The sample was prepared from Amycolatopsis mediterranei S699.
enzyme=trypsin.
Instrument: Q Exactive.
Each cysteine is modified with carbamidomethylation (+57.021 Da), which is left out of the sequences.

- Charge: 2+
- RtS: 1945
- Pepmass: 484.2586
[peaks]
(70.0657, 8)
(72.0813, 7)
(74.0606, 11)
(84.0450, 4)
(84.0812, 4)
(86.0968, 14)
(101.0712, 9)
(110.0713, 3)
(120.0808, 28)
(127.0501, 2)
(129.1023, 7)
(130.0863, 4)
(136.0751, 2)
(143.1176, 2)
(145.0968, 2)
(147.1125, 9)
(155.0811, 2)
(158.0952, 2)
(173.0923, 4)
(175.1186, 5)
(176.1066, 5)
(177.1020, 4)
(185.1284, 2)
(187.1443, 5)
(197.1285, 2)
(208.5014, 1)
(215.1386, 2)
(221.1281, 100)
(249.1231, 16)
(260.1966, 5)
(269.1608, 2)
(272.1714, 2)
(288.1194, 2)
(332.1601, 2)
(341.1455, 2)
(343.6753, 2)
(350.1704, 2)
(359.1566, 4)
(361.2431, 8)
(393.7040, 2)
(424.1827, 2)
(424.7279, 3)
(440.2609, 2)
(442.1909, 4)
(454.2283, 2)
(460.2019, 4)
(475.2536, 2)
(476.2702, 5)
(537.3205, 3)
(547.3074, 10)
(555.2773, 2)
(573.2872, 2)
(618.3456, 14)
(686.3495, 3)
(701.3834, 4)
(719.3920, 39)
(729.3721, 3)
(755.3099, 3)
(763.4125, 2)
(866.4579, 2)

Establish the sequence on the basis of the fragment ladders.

Given a precursor m/z of 484.2586 and a charge of 2+, the neutral mass equals 966.503 Da.

y ions read from the C-terminal end; the starting point is water plus a proton (19.018):
y1 147.1125: +128.0947 = K
y2 260.1966: +113.0841 = L/I
y3 361.2431: +101.0465 = T
y4 476.2702: +115.0271 = D
y5 547.3074: +71.0372 = A
y6 618.3456: +71.0382 = A
y7 719.3920: +101.0464 = T
y8 866.4579: +147.0659 = F
From the end of the y ladder to the whole peptide (MH+): 101.05 = T

The b series is read from the N-terminus and starts from a proton (1.007):
b2 249.1231: +248.1158 = a gap that may be F + T (this step gives no order)
b3 350.1704: +101.0473 = T

Peptide matched to the spectrum: TFTAADTLK, computed mass 966.502 Da. These steps cannot tell L from I.

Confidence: 99%
Fragment assignments:
  221.1281 a2
  719.3920 y7
  120.0808 immonium F
  249.1231 b2
  618.3456 y6
  86.0968 immonium L/I
  74.0606 a1
  547.3074 y5
  147.1125 y1
  361.2431 y3
  129.1023 y1-H2O
  476.2702 y4
  187.1443 int TL-CO
  260.1966 y2
  84.0812 immonium K-NH3
  701.3834 y7-H2O
  173.0923 int TA
  359.1566 int TAAD
  130.0863 y1-NH3
  424.7279 y8-H2O 2+
  145.0968 int TA-CO
  332.1601 b3-H2O
  197.1285 int TL-H2O
  288.1194 int ADT
  475.2536 p-H2O 2+
  215.1386 int TL
  350.1704 b3
  155.0811 int TA-H2O
  866.4579 y8